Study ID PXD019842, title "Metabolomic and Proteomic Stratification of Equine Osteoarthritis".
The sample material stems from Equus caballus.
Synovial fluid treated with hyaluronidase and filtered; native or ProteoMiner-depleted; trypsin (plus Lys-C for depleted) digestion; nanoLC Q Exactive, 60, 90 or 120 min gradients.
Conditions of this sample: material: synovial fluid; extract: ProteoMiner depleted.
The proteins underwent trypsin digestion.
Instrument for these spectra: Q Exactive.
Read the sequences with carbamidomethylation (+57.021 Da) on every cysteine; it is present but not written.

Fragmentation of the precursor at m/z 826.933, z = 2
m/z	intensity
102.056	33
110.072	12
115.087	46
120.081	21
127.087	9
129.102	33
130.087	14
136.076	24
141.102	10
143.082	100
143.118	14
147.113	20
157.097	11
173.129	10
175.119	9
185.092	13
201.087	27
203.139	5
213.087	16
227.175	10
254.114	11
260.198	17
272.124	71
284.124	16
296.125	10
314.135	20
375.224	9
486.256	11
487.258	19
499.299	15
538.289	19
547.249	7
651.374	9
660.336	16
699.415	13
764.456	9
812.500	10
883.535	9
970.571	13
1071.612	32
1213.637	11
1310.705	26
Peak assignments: imm(E) (102.056) | a(2) (115.087) | imm(F) (120.081) | y(1)-H2O (129.102) | y(1)-NH3 (130.087) | imm(Y) (136.076) | b(2) (143.082) | y(1) (147.113) | int. PS-CO (157.097) | int. PS (185.092) | int. AE (201.087) | int. LL (227.175) | b(3)-H2O (254.114) | y(2) (260.198) | b(3) (272.124) | y(3) (375.224) | y(4) (538.289) | int. PSSFQ (547.249) | y(5) (651.374) | int. PSSFQL (660.336) | y(6) (764.456) | y(10) (1213.637) | y(11) (1310.705)
Call: AAEAPSSFQLLYDLK (very strong, 99%)
Mods: none | Explained intensity: 69% | Bonds covered: 10 of 14 | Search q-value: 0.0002 | Source protein: C-1-tetrahydrofolate synthase, cytoplasmic (MTHFD1, A0A9L0SVF2) | Protein positions: 805-819 | Organism: Equus caballus | Order not shown by the fragments: S6-Q9